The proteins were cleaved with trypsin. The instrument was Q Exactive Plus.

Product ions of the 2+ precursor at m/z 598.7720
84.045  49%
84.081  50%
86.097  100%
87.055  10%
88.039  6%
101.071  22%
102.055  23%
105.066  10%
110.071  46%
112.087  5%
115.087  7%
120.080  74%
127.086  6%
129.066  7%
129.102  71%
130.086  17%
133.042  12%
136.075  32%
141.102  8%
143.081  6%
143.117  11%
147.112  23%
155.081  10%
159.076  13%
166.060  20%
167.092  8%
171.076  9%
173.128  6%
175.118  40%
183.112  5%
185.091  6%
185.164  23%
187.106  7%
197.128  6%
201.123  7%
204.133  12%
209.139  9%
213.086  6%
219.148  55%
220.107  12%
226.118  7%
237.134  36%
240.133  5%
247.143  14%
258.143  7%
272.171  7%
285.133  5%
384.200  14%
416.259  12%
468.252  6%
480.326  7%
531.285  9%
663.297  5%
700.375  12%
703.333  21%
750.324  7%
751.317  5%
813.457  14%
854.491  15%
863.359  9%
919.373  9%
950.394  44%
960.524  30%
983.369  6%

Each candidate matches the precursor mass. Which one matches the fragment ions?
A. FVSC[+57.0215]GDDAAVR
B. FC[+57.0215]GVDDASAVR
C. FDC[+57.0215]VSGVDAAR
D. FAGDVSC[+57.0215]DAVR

FVSC[+57.0215]GDDAAVR, option A.

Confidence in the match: very high
Identified fragments:
D immonium	88.04
R-NH3 immonium	112.09
F immonium	120.08
C(cam) immonium	133.04
y1	175.12
a2	219.15
b2	247.14
y4	416.26
y5	531.29
y7	703.33
y8	863.36
y9	950.39